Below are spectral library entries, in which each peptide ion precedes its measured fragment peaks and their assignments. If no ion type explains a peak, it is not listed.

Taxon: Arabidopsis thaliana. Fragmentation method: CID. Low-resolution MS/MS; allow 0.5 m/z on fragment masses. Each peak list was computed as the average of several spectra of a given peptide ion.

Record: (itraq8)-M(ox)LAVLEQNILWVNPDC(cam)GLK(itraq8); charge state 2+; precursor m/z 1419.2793
(452.4 100) (b1)
(636.5 69) (b3)
(735.5 148) (b4)
(764.5 89) (y4-17)
(848.6 76) (b5)
(896.5 219) (y5)
(993.6 563) (y6)
(994.6 228) (y6 isotope)
(1090.6 120) (y7-17)
(1091.7 43) (y7-17 isotope)
(1107.6 999) (y7)
(1108.7 377) (y7 isotope)
(1206.7 499) (y8)
(1207.6 210) (y8 isotope)
(1219.8 135) (b8)
(1220.8 75) (b8 isotope)
(1445.9 492) (b10)
(1446.9 195) (b10 isotope)
(1505.8 281) (y10)
(1506.8 249) (y10 isotope)
(1603.9 55) (a11)
(1615.0 47) (b11-17)
(1632.0 348) (b11)
(1632.9 218) (b11 isotope)
(1731.0 817) (b12)
(1732.0 599) (b12 isotope)
(1733.0 281) (y12)
(1734.0 78) (y12 isotope)
(1827.0 34) (b13-18)
(1845.1 430) (b13)
(1861.2 61) (y13)
Posterior probability: 0.99